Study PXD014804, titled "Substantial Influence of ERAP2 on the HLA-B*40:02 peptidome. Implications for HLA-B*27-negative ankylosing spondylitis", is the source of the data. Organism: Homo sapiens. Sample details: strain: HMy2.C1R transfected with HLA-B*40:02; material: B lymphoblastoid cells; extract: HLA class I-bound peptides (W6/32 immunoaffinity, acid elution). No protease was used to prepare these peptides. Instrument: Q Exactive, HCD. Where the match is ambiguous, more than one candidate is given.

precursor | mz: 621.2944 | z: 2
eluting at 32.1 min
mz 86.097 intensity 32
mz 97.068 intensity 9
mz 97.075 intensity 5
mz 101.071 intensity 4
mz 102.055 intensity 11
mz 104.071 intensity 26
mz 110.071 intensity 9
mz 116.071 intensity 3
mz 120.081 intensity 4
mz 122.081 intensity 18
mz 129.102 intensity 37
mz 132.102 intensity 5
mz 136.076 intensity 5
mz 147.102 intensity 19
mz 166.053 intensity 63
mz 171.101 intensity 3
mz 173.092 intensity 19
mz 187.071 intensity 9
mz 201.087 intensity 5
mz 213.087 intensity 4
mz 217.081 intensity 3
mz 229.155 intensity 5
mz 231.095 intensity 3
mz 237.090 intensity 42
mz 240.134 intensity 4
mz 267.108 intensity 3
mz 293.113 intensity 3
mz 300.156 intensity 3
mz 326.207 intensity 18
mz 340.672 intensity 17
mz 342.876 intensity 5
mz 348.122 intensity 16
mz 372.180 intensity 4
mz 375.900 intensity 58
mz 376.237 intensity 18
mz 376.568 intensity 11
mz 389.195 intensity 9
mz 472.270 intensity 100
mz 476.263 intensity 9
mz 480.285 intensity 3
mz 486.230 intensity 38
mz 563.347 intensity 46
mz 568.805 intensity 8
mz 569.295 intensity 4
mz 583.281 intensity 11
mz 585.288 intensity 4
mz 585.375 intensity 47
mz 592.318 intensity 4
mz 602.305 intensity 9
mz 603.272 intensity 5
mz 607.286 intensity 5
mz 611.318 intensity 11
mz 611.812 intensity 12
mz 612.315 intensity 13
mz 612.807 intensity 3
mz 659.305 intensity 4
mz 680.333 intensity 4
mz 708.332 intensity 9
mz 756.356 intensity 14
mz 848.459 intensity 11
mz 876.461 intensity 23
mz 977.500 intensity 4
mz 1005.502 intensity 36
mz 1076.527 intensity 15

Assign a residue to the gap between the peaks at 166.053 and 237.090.
For a gap of 71.037, the match is alanine (A), with residue mass 71.037.

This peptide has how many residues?
The peptide has 11 residues.

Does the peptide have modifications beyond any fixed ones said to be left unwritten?
Yep: oxidation on M11.

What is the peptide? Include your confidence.
REAEPPPVEAM(+15.99), 99%

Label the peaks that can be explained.
166.053: y1 +M(+15.99) | 237.090: y2 +A | 659.305: y6 | 756.356: y7 +P | 486.230: b4 | 583.281: b5 +P | 680.333: b6 +P | 340.672: b6 2+ | 389.195: b7 2+ +P | 876.461: b8 +V | 1005.502: b9 +E | 1076.527: b10 +A | 173.092: y2-CH4SO | 348.122: y3-H2O | 848.459: a8 | 977.500: a9 | 300.156: internal-VEA | 102.055: imm E